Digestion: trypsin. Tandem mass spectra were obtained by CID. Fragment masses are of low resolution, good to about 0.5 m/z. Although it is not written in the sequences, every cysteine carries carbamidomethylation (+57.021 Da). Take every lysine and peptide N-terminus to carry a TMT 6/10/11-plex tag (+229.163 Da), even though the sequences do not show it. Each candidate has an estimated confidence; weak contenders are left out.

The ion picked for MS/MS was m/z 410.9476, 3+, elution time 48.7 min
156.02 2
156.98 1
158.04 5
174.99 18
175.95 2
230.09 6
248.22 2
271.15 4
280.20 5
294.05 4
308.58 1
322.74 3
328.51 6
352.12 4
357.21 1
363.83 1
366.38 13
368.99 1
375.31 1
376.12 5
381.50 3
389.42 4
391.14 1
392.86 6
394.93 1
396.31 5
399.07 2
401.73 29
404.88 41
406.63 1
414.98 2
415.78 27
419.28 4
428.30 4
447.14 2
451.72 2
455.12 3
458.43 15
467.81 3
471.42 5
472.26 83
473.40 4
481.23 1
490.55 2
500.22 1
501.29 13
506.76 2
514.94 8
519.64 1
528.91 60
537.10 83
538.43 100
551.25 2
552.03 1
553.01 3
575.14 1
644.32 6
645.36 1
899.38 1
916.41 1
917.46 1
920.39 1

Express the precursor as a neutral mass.
1229.821 Da, i.e. (m/z − 1.00728) × 3.

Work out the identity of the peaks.
y1 +R = 174.99 | b3^2+ +KGS = 366.38 | b4^2+ +V = 415.78 | b5^2+ +I = 472.26 | b6^2+ +L = 528.91 | y1-17 = 158.04 | y2-17 = 271.15 | prec-18^3+ = 404.88

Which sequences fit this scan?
{"KGSVILR": "firm, 99%"}

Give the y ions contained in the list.
y1.

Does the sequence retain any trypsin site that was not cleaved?
n = 1; after K1.

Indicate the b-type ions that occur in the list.
b3, b4, b5 and b6.

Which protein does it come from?
A-type potassium channel modulatory protein DPP6 (Dpp6, Q9Z218, Mus musculus), residues 101 to 107.